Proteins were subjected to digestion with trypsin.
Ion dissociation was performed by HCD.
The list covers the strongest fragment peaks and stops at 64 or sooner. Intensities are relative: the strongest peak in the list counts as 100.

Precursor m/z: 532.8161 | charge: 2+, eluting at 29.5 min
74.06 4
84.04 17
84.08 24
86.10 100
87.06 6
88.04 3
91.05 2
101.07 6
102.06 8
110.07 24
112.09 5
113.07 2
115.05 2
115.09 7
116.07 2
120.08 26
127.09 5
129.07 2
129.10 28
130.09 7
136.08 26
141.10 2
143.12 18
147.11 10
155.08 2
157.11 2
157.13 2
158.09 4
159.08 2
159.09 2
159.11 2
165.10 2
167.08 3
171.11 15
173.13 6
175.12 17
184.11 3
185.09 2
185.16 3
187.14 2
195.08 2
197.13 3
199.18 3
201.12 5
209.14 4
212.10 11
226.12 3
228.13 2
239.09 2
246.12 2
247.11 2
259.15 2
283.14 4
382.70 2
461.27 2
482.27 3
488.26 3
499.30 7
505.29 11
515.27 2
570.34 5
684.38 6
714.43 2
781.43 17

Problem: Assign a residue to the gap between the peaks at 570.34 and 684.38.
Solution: The match is asparagine (N): gap 114.04, residue mass 114.04.

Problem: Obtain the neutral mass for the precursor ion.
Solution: The expression (m/z − 1.00728) × 2 evaluates to 1063.618 Da.

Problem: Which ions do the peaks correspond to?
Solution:
175.12,y(1)
499.30,y(4)
570.34,y(5)
684.38,y(6)
781.43,y(7)
171.11,b(2)
157.11,y(1)-H2O
158.09,y(1)-NH3
482.27,y(4)-NH3
382.70,y(7)-NH3++
143.12,a(2)
283.14,PNA internal
86.10,immonium L/I
87.06,immonium N
112.09,immonium R-NH3

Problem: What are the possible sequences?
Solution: AVIPNAPNLR - 0.99

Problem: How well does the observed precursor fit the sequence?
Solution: With a calculated m/z of 532.8142, the error comes to +3.6 ppm.